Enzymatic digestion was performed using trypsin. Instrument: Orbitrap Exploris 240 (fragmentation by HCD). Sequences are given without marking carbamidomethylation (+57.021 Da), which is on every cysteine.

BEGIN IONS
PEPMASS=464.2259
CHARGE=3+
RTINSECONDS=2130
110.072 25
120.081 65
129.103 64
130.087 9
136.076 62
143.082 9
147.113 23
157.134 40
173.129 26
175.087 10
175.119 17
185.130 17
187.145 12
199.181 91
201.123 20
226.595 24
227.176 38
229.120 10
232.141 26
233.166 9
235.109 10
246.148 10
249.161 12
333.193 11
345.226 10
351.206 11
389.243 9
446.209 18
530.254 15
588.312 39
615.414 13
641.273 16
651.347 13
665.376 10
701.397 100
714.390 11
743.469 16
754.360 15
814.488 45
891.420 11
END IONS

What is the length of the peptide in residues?
12 residues.

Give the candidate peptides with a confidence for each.
- ISMPAHLMYDGR (0.99)

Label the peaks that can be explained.
immonium H at 110.07, immonium Y at 136.08, a(2) at 173.13, y(1) at 175.12, b(2) at 201.12, y(2) at 232.14, y(7)++ at 446.21, y(9)++ at 530.25, y(5) at 641.27, y(6) at 754.36, y(7) at 891.42